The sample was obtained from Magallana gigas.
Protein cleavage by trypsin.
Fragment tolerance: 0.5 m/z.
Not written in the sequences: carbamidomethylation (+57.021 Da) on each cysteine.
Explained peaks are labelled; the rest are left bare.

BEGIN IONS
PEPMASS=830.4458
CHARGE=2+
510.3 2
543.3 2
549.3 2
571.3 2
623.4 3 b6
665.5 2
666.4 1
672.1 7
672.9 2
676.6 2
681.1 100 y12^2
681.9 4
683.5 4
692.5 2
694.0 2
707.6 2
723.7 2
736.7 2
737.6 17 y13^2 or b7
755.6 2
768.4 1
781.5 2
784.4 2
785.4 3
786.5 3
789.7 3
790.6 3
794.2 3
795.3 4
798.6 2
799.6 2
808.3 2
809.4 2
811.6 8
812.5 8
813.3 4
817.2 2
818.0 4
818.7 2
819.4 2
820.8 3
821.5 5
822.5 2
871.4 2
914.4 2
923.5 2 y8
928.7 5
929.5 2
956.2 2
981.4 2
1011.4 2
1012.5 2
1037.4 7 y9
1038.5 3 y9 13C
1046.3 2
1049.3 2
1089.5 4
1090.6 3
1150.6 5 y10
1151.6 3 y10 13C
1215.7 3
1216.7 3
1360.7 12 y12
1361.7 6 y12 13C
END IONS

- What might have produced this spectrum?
    SVIPIINTCIDGMVK	99%

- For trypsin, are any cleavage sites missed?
  No missed cleavages.

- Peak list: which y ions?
  y8, y9, y10 and y12.